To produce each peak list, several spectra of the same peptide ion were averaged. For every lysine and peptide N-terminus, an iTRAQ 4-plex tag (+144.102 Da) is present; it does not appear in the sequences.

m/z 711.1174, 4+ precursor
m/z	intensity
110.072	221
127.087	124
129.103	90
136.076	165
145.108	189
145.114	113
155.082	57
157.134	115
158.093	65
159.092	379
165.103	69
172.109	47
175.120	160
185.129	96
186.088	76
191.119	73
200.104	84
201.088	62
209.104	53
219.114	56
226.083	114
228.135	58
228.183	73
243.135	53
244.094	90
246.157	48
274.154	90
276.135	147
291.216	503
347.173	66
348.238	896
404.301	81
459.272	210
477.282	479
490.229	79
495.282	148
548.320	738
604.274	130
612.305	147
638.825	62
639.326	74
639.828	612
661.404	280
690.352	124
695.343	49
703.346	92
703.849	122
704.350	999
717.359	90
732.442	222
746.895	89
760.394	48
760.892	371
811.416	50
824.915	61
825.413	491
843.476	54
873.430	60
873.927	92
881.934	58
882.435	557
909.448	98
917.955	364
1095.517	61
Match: ESENIKSSDEIENAFQALAEGK, 0.99
Chemical formula: C113[13C]9H197N30[15N]3O44 | Calculated mass: 2840.4405 Da | Matched intensity: 78% | Backbone bonds with an ion: 17 of 21
Interpreted peaks: b10(2+) at 704.35, y2 at 348.24, y4 at 548.32, b9(2+) at 639.83, b13(2+) at 882.44, y1 at 291.22, b12(2+) at 825.41, y3 at 477.28, b11(2+) at 760.89, b14(2+) at 917.96, y5 at 661.40, y6 at 732.44, y3-H2O at 459.27, whole tag at 145.11, b6(2+) at 495.28, internal FQ at 276.14, b4 at 604.27, internal AL-CO at 157.13, internal EN-H2O at 226.08, b14-NH3(2+) at 909.45, internal AL at 185.13, b13-NH3(2+) at 873.93, internal EN at 244.09, b1 at 274.15, b5 at 717.36, internal QA at 200.10, b3 at 490.23, internal NA at 186.09, internal AF-CO at 191.12, internal AFQ at 347.17, internal NA-CO at 158.09, internal AE at 201.09, b13-H2O(2+) at 873.43, internal NI at 228.14, internal AF at 219.11, y7-NH3 at 843.48, internal EI at 243.14, b10-H2O(2+) at 695.34, a1 at 246.16, internal QA-CO at 172.11

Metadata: Biological source: Plasmodium falciparum. The technique used to fragment the peptides was HCD.